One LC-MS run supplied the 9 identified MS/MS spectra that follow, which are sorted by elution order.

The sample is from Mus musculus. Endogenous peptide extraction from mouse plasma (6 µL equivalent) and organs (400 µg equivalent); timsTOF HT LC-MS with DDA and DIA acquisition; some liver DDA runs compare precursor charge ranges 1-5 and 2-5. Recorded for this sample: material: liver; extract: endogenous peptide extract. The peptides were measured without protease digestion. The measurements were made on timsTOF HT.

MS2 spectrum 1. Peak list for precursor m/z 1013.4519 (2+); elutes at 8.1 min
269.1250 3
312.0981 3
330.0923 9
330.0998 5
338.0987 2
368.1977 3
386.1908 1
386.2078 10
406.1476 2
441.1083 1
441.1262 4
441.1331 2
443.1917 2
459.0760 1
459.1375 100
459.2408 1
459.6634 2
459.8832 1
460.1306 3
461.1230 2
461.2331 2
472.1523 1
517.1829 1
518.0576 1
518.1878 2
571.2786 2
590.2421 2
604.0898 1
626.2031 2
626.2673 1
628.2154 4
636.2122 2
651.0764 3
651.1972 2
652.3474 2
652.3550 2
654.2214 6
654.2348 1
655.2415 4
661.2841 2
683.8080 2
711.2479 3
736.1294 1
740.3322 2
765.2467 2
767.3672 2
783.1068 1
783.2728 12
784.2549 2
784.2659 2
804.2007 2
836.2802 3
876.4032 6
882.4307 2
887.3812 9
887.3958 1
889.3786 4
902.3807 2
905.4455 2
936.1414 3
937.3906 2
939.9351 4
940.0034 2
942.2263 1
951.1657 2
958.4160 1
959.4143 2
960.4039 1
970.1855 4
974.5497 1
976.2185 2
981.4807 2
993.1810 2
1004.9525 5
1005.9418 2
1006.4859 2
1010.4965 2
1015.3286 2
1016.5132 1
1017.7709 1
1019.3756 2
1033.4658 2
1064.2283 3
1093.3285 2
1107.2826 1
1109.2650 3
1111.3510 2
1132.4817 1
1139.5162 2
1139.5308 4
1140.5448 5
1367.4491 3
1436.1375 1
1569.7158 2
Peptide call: KAADPPAENSSAPEAEQGGAE [fairly confident, 90%]
Modifications: none | Formula: C82H128N24O36 | Cleavages seen: 8 of 20 | Source protein: Y-box-binding protein 1 (Ybx1, P62960)
Fragment matches:
- b4-18, 368.1977
- b4, 386.2078
- y5-18, 443.1917
- y6, 590.2421
- y7, 661.2841
- y9, 887.3812
- b20^2, 939.9351
- y10, 958.4160
- y10 M+1, 959.4143
- b10, 981.4807
- precursor-17^2, 1004.9525
- y12, 1132.4817
- b12, 1139.5308

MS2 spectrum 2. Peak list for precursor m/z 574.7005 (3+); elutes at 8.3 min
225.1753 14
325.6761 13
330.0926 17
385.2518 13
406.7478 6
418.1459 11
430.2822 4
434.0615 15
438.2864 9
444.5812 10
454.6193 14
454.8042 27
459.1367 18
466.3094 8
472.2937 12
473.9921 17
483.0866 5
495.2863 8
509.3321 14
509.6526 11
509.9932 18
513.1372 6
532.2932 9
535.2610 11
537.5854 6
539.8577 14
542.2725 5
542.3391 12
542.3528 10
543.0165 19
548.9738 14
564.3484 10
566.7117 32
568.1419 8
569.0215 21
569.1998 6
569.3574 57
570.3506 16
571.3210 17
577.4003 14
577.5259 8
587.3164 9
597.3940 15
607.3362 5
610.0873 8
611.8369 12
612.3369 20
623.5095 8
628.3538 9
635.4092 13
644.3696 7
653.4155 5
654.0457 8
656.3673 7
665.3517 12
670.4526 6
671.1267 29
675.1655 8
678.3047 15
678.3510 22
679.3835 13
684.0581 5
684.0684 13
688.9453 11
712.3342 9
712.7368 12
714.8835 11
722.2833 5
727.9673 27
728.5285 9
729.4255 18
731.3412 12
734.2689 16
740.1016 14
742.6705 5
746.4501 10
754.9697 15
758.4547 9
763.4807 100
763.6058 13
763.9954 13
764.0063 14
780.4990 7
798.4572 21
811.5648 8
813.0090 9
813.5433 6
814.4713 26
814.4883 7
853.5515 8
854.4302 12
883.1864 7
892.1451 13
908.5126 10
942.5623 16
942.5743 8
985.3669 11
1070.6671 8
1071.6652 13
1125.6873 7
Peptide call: PVAGKKAKKGILERLN [confident, 99%]
Modifications: none | Formula: C77H140N24O20 | Cleavages seen: 8 of 15
Fragment matches:
- b9^2, 454.8042
- b11^2, 539.8577
- b6-17, 564.3484
- precursor-17^3, 569.0215
- y11^2, 635.4092
- y5, 644.3696
- y13^2, 727.9673
- y14-17^2, 754.9697
- y14^2, 763.4807
- b8, 780.4990
- y15^2, 813.0090
- y7, 814.4713
- y8, 942.5743
- y9, 1070.6671

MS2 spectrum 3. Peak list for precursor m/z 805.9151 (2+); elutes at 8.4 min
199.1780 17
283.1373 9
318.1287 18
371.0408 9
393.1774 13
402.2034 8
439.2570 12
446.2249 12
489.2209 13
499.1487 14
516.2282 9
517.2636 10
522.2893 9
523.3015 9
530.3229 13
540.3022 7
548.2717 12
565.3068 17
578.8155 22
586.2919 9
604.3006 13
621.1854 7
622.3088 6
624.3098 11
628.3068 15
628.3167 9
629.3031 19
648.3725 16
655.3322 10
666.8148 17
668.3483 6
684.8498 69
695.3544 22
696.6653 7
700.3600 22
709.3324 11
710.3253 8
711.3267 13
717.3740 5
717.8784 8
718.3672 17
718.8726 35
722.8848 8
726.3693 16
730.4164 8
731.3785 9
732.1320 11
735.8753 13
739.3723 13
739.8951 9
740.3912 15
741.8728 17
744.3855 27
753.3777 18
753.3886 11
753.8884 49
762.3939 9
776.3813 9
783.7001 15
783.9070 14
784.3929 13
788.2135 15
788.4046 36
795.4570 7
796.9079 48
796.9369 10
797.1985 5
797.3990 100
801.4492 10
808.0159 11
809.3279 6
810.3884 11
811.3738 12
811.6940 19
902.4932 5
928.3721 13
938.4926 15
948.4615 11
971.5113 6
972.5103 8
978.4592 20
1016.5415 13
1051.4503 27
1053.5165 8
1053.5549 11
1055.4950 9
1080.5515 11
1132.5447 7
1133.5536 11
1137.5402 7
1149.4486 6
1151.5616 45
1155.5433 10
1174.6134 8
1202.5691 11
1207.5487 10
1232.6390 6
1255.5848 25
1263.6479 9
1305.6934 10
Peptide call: EIITTDKTSKDTTAS [confident, 99%]
Modifications: none | Formula: C66H115N17O29 | Cleavages seen: 10 of 14 | Source protein: Trifunctional enzyme subunit alpha, mitochondrial (Hadha, Q8BMS1)
Fragment matches:
- int. TTD, 318.1287
- b4-18, 439.2570
- int. TTDK, 446.2249
- b5-18, 540.3022
- y6-18, 604.3006
- y6, 622.3088
- y12^2, 628.3068
- b6-18, 655.3322
- y13^2, 684.8498
- y7, 709.3324
- b13^2, 717.8784
- b14-18^2, 744.3855
- b14^2, 753.3886
- precursor-18^2, 796.9079
- precursor-17^2, 797.3990
- b7, 801.4492
- y8, 810.3884
- b8, 902.4932
- y9, 938.4926
- b9-18, 971.5113
- b9-17, 972.5103
- y10, 1053.5165
- y11-17, 1137.5402
- b11, 1232.6390
- y12, 1255.5848

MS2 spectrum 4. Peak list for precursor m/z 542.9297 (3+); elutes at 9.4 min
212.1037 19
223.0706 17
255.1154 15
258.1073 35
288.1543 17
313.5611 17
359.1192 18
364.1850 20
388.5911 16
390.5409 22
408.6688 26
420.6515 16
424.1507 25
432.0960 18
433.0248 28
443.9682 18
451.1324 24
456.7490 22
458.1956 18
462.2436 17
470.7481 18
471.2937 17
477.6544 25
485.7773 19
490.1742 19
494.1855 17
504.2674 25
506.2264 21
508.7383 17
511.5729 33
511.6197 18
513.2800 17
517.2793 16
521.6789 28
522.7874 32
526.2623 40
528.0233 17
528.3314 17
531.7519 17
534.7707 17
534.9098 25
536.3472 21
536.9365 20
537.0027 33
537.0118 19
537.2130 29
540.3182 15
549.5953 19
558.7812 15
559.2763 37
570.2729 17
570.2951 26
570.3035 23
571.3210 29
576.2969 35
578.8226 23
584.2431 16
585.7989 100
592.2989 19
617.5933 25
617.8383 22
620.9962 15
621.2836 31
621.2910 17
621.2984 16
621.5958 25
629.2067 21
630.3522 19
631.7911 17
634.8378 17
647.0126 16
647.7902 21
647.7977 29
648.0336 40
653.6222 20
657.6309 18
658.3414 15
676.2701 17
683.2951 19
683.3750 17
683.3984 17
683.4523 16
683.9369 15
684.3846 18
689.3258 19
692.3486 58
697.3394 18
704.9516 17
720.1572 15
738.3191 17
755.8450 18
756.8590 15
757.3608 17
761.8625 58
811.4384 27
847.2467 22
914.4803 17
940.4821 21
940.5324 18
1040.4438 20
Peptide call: NEDVTQEQLGGAKTH [confident, 99%]
Modifications: none | Formula: C66H107N21O27 | Cleavages seen: 10 of 14 | Source protein: Propionyl-CoA carboxylase beta chain, mitochondrial (Pccb, Q99MN9)
Fragment matches:
- b3, 359.1192
- b4, 458.1956
- y9^2, 470.7481
- y5, 513.2800
- y10-17^2, 526.2623
- y10^2, 534.7707
- y6, 570.3035
- y11-18^2, 576.2969
- y12^2, 634.8378
- y7, 683.3750
- y13^2, 692.3486
- y14^2, 756.8590
- y14^2 M+1, 757.3608
- y8, 811.4384
- y9, 940.4821
- b9-17, 1040.4438

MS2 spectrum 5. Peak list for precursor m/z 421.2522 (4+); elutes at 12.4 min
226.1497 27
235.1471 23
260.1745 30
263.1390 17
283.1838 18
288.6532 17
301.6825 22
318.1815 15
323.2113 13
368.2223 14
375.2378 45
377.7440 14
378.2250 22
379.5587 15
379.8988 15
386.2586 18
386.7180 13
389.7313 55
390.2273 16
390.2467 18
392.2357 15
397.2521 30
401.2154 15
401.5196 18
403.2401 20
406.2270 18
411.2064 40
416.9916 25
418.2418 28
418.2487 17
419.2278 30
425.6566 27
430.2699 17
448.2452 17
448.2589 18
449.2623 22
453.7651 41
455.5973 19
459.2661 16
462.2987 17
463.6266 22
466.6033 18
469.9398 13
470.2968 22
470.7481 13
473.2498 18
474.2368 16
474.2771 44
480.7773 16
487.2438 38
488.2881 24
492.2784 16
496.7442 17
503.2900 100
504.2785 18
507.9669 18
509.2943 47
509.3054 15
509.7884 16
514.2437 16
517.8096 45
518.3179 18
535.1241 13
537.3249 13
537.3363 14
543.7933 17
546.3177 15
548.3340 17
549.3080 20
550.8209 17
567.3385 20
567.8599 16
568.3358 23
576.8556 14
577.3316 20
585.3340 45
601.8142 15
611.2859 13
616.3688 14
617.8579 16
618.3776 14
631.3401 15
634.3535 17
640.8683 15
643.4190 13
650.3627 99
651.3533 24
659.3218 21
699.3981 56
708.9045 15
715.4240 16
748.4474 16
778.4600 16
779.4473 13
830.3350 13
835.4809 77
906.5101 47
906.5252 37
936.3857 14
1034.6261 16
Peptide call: GVKYVTKAGKFQVRT [confident, 99%]
Modifications: none | Formula: C77H128N22O20 | Cleavages seen: 11 of 14 | Source protein: AP-3 complex subunit mu-1 (Ap3m1, Q9JKC8)
Fragment matches:
- y3, 375.2378
- y6^2, 389.7313
- precursor-17^4, 416.9916
- y7^2, 418.2418
- b4, 448.2589
- y8^2, 453.7651
- y12^3, 466.6033
- int. KYVT, 492.2784
- y4, 503.2900
- y13^3, 509.2943
- y9^2, 517.8096
- y10^2, 568.3358
- y11^2, 617.8579
- b6-17, 631.3401
- y5, 650.3627
- y12^2, 699.3981
- y6, 778.4600
- y7, 835.4809
- y8, 906.5101
- y9, 1034.6261

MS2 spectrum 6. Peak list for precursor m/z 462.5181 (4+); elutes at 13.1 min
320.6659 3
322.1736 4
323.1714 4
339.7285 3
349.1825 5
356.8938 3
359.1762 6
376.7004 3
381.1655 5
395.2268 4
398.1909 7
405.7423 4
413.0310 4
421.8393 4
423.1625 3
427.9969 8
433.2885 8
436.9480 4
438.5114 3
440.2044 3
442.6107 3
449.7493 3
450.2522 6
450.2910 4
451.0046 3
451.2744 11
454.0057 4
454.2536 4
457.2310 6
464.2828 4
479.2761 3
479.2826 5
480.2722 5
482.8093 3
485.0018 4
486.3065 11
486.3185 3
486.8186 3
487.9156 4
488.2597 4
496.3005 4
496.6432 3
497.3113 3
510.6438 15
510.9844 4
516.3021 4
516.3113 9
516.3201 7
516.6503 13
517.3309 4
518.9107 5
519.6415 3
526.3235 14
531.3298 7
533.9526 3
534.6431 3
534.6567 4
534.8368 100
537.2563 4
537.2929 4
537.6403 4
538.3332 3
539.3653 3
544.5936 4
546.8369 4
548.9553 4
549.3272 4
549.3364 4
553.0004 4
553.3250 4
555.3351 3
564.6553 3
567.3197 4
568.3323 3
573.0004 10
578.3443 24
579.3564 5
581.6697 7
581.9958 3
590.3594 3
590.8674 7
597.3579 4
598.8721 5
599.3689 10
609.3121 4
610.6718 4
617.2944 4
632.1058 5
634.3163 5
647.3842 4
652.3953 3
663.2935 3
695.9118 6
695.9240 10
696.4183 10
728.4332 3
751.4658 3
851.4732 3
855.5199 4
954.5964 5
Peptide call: NWRPPQPVKGRVVRAS [confident, 99%]
Modifications: none | Formula: C82H135N29O20 | Cleavages seen: 9 of 15 | Source protein: Carbonic anhydrase 3 (Ca3, P16015)
Fragment matches:
- int. PPQ, 323.1714
- y10^3, 356.8938
- b3-17, 440.2044
- b3, 457.2310
- y13^3, 464.2828
- int. RPPQ, 479.2761
- y9^2, 486.3065
- b8^2, 488.2597
- y14^3, 516.3113
- y14^3 M+1, 516.6503
- y10-17^2, 526.3235
- y5, 531.3298
- y10^2, 534.8368
- b4-17, 537.2563
- int. WRPP, 537.2929
- y15^3, 578.3443
- y11-17^2, 590.3594
- y11^2, 598.8721
- b5-17, 634.3163
- y12^2, 647.3842
- y13^2, 695.9118
- y13^2 M+1, 696.4183
- y8-17, 855.5199
- y9-17, 954.5964

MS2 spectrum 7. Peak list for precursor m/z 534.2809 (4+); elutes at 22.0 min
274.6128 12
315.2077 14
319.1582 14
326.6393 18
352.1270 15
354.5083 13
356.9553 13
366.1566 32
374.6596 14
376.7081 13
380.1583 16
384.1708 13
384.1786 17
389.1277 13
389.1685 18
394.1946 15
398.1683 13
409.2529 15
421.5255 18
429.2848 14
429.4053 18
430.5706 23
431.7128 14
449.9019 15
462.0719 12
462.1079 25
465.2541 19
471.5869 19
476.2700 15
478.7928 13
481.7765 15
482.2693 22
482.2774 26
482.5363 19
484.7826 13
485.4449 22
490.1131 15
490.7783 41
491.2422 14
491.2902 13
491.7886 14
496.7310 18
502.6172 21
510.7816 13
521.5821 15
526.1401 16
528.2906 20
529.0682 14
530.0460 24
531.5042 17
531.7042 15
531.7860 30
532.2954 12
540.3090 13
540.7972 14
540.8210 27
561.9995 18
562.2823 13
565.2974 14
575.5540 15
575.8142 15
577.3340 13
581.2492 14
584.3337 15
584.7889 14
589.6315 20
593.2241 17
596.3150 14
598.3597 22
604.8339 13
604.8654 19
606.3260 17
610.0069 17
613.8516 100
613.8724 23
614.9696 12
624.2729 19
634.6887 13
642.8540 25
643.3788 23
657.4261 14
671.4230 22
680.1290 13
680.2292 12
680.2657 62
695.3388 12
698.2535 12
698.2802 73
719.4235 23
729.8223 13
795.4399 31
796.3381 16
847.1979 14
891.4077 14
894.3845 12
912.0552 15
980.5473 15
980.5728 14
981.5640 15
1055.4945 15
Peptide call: EEHSQSPLFVGKVVDPTHK [fairly confident, 90%]
Modifications: none | Formula: C95H148N26O30 | Cleavages seen: 7 of 18 | Source protein: Alpha-1-antitrypsin 1-5 (Serpina1e, Q00898)
Fragment matches:
- b7-18^2, 389.1685
- b7^2, 398.1683
- y4-17, 465.2541
- y9-18^2, 481.7765
- y4, 482.2693
- y9^2, 490.7783
- y10^2, 540.3090
- b5-18, 593.2241
- y11-18^2, 604.8339
- y11^2, 613.8516
- b6-18, 680.2657
- b6, 698.2802
- y7, 795.4399
- y9, 980.5473
- b9, 1055.4945

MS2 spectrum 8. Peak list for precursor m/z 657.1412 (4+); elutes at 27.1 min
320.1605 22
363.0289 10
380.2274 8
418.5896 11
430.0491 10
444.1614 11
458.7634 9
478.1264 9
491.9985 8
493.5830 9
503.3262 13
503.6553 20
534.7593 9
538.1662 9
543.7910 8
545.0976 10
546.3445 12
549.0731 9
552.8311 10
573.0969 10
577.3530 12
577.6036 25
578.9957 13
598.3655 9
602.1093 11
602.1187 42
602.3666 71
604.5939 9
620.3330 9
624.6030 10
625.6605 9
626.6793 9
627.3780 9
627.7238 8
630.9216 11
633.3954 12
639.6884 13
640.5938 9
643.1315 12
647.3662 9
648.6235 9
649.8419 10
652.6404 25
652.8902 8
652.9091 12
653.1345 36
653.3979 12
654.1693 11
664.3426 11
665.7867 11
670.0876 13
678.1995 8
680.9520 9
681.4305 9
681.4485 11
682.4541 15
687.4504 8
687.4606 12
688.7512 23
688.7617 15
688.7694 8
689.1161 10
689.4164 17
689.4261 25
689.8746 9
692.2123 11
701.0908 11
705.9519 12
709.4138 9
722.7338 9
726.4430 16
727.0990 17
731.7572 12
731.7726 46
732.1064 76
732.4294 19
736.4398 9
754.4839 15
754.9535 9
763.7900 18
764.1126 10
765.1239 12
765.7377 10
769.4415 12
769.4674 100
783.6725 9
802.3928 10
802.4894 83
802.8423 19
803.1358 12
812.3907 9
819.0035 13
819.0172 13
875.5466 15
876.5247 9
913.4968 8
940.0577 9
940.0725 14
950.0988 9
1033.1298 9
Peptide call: GYVLEGKELEFYLRKIKARKGK [confident, 99%]
Modifications: none | Formula: C122H201N33O31 | Cleavages seen: 11 of 21 | Source protein: Small ribosomal subunit protein eS8 (Rps8, P62242)
Fragment matches:
- b3, 320.1605
- y12^3, 503.3262
- y13^3, 546.3445
- y19^4, 577.3530
- y19^4 M+1, 577.6036
- y20^4, 602.1187
- y20^4 M+1, 602.3666
- precursor-18^4, 652.6404
- precursor-17^4, 652.8902
- y11^2, 680.9520
- y11^2 M+1, 681.4485
- y6, 687.4606
- y17^3, 688.7512
- y18^3, 731.7726
- y18^3 M+1, 732.1064
- y12^2, 754.4839
- y19^3, 769.4674
- y20^3, 802.4894
- y13^2, 819.0035
- y14^2, 875.5466
- b15^2, 913.4968
- y15^2, 940.0725

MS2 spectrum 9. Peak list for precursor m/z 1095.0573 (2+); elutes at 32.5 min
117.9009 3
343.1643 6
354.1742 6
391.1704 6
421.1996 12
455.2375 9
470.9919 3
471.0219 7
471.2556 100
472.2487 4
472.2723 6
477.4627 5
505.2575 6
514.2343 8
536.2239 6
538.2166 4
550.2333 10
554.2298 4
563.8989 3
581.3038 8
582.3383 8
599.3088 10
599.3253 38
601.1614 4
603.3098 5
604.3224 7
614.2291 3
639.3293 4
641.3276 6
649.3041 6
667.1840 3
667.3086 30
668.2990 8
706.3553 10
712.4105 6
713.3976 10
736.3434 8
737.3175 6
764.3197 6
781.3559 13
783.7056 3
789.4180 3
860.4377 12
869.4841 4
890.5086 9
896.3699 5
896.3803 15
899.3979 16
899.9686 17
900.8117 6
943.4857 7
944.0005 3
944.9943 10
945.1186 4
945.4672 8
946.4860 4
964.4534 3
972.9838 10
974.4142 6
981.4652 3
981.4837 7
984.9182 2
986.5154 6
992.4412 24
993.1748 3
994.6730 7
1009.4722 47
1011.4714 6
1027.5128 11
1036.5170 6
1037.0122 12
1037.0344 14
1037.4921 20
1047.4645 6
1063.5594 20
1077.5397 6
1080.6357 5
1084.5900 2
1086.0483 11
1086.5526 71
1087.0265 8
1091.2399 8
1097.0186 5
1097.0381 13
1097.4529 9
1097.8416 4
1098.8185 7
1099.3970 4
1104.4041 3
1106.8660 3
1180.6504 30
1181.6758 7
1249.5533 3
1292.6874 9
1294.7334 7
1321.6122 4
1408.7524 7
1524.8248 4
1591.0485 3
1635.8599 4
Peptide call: GM[+15.9949]VSYLNDLPSQRIQPQQV [confident, 99%]
Modifications: oxidation on M2 | Formula: C94H153N27O31S | Cleavages seen: 12 of 18
Fragment matches:
- int. LND, 343.1643
- int. QPQ, 354.1742
- b4, 391.1704
- y4, 471.2556
- b5-18, 536.2239
- b5, 554.2298
- int. PSQRI, 582.3383
- y5, 599.3088
- b6-64, 603.3098
- b6-18, 649.3041
- b6, 667.3086
- y6, 712.4105
- b7-17, 764.3197
- b7, 781.3559
- b8, 896.3803
- y15^2, 899.9686
- y16^2, 943.4857
- b9-64, 945.4672
- a9, 981.4652
- b9-17, 992.4412
- b9, 1009.4722
- b18-18^2, 1027.5128
- b18^2, 1036.5170
- b18^2 M+1, 1037.0122
- precursor-18^2, 1086.0483
- precursor-17^2, 1086.5526
- y10, 1180.6504
- b12, 1321.6122
- y12, 1408.7524
- y14, 1635.8599